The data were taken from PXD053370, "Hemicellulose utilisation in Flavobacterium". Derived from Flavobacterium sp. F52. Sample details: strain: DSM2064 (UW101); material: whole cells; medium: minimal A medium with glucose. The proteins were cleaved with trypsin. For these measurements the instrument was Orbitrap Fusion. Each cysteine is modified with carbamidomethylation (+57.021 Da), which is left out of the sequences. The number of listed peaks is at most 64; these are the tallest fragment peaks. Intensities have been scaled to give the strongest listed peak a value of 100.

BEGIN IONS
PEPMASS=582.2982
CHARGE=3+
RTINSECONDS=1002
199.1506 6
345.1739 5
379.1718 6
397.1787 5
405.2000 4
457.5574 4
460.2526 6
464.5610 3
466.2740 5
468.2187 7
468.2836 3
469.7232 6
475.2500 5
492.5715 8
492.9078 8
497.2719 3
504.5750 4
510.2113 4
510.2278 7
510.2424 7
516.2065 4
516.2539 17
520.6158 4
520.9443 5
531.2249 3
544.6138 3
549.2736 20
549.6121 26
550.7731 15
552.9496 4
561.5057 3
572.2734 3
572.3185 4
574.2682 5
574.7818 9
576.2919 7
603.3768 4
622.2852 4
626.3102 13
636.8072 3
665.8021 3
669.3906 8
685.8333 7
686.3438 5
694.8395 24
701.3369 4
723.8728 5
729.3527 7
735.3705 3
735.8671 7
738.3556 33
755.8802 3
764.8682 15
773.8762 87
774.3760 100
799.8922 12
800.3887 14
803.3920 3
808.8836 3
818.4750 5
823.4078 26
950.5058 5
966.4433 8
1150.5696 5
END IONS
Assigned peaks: 405.2000 -> y3 +EEK; 966.4433 -> y7; 1150.5696 -> y9 +AI; 626.3102 -> y10^2+ +T; 694.8395 -> y11^2+ +H; 738.3556 -> y12^2+ +S; 492.5715 -> y12^3+; 773.8762 -> y13^2+ +A; 516.2539 -> y13^3+; 823.4078 -> y14^2+ +V; 549.2736 -> y14^3+; 735.3705 -> b13^2+; 799.8922 -> b14^2+ +E; 685.8333 -> y11-18^2+; 729.3527 -> y12-18^2+; 764.8682 -> y13-18^2+; 576.2919 -> prec-18^3+; 397.1787 -> internal ASHT; 492.9078 -> y12^3+ isotope; 549.6121 -> y14^3+ isotope; 774.3760 -> y13^2+ isotope; 800.3887 -> b14^2+ isotope
Putative peptide: VVASHTAIFREEEEK (99%)
Formula: C76H121N21O26; Calculated monoisotopic mass: 1743.8792 Da; Mass error: -3.7 ppm; Explained intensity: 69%; Bonds covered: 10 of 14; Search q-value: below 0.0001; Observed mass: 1743.873 Da